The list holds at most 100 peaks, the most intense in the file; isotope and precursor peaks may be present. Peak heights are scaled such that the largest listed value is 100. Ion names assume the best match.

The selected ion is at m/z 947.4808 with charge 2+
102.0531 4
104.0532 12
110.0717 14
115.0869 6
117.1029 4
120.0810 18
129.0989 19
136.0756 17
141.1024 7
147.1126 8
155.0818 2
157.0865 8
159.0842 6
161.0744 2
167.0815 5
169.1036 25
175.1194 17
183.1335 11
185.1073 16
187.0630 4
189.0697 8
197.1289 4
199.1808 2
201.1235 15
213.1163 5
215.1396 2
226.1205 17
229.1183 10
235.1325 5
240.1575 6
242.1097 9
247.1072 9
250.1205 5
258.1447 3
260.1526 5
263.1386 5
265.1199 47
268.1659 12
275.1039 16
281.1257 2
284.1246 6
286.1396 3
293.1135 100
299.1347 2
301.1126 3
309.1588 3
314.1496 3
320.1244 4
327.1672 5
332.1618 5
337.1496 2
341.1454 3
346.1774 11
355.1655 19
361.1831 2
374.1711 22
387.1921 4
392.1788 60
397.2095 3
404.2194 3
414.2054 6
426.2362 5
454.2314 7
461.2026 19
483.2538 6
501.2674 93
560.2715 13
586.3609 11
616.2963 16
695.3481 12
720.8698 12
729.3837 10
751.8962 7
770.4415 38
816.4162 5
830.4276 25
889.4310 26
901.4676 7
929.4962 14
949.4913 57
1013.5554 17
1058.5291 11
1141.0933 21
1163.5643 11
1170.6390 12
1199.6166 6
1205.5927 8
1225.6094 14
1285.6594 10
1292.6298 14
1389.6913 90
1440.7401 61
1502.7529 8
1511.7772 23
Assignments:
| m/z | ion |
|---|---|
| 147.1126 | y1 +K |
| 404.2194 | y3 +QE |
| 501.2674 | y4 +P |
| 616.2963 | y5 +D |
| 729.3837 | y6 +L |
| 830.4276 | y7 +T |
| 929.4962 | y8 +V |
| 1058.5291 | y9 +E |
| 1205.5927 | y10 +F |
| 1292.6298 | y11 +S |
| 1389.6913 | y12 +P |
| 695.3481 | y12++ |
| 1502.7529 | y13 +L |
| 751.8962 | y13++ |
| 293.1135 | b2 +EY |
| 392.1788 | b3 +V |
| 258.1447 | y2-H2O |
| 387.1921 | y3-NH3 |
| 483.2538 | y4-H2O |
| 275.1039 | b2-H2O |
| 374.1711 | b3-H2O |
| 102.0531 | a1 |
| 265.1199 | a2 |
| 197.1289 | internal TL-H2O |
| 201.1235 | internal VT |
| 215.1396 | internal TL |
| 226.1205 | internal PQ |
| 229.1183 | internal EV |
| 263.1386 | internal YV |
| 314.1496 | internal PSF-H2O |
| 332.1618 | internal PSF |
| 341.1454 | internal DPQ |
| 454.2314 | internal LDPQ |
| 461.2026 | internal PSFE |
| 560.2715 | internal PSFEV |
| 120.0810 | immonium F |
| 136.0756 | immonium Y |
Top hit: EYVLPSFEVTLDPQEK 0.99
Chemical formula: C87H132N18O29
Intensity explained: 53%
Precursor neutral mass: 1892.947 Da

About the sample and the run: This one is from Gallus gallus. Recorded for this sample: strain: specific-pathogen-free White Leghorn; material: spleen; time: 4 days post-infection. Proteins were digested with trypsin. MS instrument: Q Exactive.